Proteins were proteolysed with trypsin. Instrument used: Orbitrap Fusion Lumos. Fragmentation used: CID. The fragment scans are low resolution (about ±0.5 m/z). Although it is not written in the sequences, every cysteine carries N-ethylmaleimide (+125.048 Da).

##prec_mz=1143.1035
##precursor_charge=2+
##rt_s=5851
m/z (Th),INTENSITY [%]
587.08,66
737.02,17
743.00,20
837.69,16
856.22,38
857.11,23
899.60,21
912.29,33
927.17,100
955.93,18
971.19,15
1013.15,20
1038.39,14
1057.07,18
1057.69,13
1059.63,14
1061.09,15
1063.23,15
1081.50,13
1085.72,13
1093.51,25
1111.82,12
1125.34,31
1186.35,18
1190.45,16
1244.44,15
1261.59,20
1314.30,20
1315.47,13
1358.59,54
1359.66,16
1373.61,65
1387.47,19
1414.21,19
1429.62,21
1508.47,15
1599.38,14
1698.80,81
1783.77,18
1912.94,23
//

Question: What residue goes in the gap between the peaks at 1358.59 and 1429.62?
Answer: A difference of 71.03 is observed; it matches alanine (A), residue mass 71.04.

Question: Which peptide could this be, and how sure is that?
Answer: REVSDGVIAPGYEPEALELLK [99%]

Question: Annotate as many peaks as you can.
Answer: 912.29 = y8 | 1261.59 = y11 +GYE | 1358.59 = y12 +P | 1429.62 = y13 +A | 1698.80 = y16 +GVI | 587.08 = b5 | 743.00 = b7 +GV | 856.22 = b8 +I | 927.17 = b9 +A | 1081.50 = b11 +PG | 1244.44 = b12 +Y | 1373.61 = b13 +E | 1783.77 = b17 | 1912.94 = b18 +E | 857.11 = b8 M+1 | 1359.66 = y12 M+1

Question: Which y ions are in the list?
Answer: y8, y11, y12, y13 and y16.

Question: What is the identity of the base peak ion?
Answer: m/z 927.17 is b9: the first 9 residues (REVSDGVIA), charge 1+.